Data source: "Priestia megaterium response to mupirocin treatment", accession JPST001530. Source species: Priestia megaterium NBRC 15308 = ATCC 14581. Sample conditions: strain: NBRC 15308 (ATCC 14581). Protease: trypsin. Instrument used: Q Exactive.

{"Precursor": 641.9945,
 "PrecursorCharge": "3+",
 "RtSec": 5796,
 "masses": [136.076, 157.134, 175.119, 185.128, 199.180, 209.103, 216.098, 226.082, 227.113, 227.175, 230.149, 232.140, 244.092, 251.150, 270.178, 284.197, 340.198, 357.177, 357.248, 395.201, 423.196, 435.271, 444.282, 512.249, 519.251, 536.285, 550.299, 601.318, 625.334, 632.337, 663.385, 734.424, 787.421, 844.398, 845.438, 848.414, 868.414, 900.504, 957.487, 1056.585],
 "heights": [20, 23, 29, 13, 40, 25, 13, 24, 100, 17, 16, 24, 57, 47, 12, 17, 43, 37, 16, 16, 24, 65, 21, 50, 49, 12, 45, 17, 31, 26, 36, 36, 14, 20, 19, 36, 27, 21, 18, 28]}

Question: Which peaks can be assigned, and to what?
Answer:
209.103 y2-18
227.113 y2
230.149 b2
340.198 y3
357.177 internal IDQ
423.196 internal GDLH
512.249 y5
601.318 b5
625.334 y6
844.398 b7
868.414 y8
957.487 b8

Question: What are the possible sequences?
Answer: TKEEIDQLVNELGDLHA
Conf.: 0.99
Probably mixed in: LLGVLDIDSPIK/2 at m/z 641.88, with b2 227.175, b3 284.197, y3 357.248, y4 444.282, y7 787.421, y8 900.504, y10 1056.585